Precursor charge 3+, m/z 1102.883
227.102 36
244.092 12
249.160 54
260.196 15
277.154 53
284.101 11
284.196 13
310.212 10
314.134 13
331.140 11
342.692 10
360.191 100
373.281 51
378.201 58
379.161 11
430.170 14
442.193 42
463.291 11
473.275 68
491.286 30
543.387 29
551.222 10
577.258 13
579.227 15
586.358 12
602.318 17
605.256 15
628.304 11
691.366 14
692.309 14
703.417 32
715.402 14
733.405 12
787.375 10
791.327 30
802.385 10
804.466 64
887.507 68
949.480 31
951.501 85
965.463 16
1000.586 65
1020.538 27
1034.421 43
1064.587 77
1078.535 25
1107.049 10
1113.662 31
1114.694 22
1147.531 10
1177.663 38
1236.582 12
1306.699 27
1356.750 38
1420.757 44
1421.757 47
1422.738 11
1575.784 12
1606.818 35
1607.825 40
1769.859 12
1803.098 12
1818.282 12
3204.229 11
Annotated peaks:
260.196	y2 +IK
373.281	y3 +L
543.387	y5 +GL
703.417	y6 +C[Carbamidomethyl]
804.466	y7 +T
951.501	y8 +M[Oxidation]
1064.587	y9 +L
1177.663	y10 +L
1306.699	y11 +E
1420.757	y12 +N
1606.818	y13 +W
277.154	b2 +YL
378.201	b3 +T
491.286	b4 +I
733.405	b6 +LE
949.480	b8 +TD
1000.586	y9-CH4SO
1113.662	y10-CH4SO
1356.750	y12-CH4SO
360.191	b3-H2O
473.275	b4-H2O
586.358	b5-H2O
715.402	b6-H2O
1078.535	b9-H2O
249.160	a2
463.291	a4
227.102	internal PE
244.092	internal NE
284.196	internal GLL
314.134	internal PES
379.161	internal SQY
430.170	internal WNE
442.193	internal PESQ
605.256	internal PESQY
1421.757	y12 M+1
1607.825	y13 M+1
Plausible peptides:
* YLTILETDFPESQYWNELLM[Oxidation]TC[Carbamidomethyl]GLLIK - almost certain, 99%
Chemical formula: C152H232N32O46S2
Theoretical neutral mass: 3305.6240 Da
Share of listed intensity explained: 74%
Backbone bonds with an ion: 16 of 26
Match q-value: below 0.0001
Order not fixed by the main ion series: Y1-L2, L5-E6, T7-D8, F9-Y14, G23-L24, I26-K27

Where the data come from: The sample was taken from Mytilus edulis. Sample conditions: material: digestive gland mitochondria; extract: phosphoprotein enrichment; treatment: normoxic control. The proteins had been digested by trypsin. The mass spectrometer was Q Exactive.